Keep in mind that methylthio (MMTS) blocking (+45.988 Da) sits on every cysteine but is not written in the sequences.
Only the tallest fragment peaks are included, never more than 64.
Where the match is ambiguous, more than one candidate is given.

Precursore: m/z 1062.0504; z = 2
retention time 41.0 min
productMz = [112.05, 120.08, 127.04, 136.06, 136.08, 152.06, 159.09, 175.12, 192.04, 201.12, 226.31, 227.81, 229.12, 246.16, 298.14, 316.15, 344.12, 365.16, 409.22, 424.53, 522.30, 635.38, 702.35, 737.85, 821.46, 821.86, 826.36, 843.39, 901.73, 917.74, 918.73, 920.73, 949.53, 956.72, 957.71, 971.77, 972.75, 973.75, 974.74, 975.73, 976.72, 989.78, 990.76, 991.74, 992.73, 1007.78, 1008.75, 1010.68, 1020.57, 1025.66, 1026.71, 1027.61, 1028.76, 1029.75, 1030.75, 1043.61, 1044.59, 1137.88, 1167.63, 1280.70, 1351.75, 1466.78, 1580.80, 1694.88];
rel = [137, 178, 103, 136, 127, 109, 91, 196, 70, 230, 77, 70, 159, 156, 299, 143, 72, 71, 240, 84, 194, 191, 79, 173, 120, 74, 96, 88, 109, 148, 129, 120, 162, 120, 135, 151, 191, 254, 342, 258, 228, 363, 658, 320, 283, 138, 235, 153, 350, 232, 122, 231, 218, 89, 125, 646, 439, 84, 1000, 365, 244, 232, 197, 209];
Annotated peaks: y1 (175.12), y2 (246.16), y3 (409.22), y4 (522.30), y5 (635.38), y6 (821.46), y7 (949.53), y8 (1020.57), y9 (1167.63), y10 (1280.70), y11 (1351.75), y12 (1466.78), y13 (1580.80), y14 (1694.88), b2 (229.12), b3 (316.15), b8 (843.39), b3-H2O (298.14), b8-NH3 (826.36), a2 (201.12), internal NND (344.12), immonium F (120.08), immonium Y (136.08), immonium W (159.09)
Proposed sequence: DLSLNNDAIFAQWLLYAR, 99%
PTMs: none; Formula: C98H147N25O28; Precursor error: +0.7 ppm; Intensity explained: 41%; Residues whose order the peaks leave open: D1-L2

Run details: Cleavage enzyme: trypsin. The spectra come from Orbitrap Exploris 480, and fragmentation was by HCD.